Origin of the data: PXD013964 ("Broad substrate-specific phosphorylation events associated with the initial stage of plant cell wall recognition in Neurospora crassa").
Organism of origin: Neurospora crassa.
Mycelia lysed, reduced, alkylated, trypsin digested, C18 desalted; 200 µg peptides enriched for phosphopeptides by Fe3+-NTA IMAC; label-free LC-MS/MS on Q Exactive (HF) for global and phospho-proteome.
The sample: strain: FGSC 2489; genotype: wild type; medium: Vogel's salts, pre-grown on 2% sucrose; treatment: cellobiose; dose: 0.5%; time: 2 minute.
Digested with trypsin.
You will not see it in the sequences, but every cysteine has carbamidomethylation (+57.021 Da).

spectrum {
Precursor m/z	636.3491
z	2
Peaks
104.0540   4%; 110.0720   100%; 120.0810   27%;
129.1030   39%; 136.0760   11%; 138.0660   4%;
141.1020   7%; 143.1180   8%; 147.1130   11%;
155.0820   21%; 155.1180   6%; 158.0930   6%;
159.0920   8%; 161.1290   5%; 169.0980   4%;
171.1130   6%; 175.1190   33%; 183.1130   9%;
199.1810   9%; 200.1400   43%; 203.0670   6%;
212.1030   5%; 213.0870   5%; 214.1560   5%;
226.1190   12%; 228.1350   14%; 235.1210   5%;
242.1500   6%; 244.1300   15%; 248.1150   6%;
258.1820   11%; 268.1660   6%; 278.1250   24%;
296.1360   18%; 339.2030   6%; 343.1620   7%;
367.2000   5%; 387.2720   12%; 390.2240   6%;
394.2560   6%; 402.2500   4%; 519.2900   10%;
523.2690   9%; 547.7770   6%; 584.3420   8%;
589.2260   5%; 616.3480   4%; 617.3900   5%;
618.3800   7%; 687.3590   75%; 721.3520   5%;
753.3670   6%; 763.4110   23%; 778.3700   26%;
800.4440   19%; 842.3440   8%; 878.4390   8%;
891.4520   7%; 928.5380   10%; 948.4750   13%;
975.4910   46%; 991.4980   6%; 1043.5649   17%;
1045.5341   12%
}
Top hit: ILPGIGSDVSASR
Confidence in the match: 0.90
Next best: none
Modifications: none | Formula: C54H94N16O19 | Explained intensity: 15% | Protein match: ARM repeat-containing protein (NCU00770, Q7SFV9) | Observed mass: 1270.684 Da
Matched peaks:
175.1190  y(1)
519.2900  y(5)
721.3520  y(7)
778.3700  y(8)
891.4520  y(9)
948.4750  y(10)
1045.5341  y(11)
523.2690  y(11)++
158.0930  y(1)-NH3
199.1810  a(2)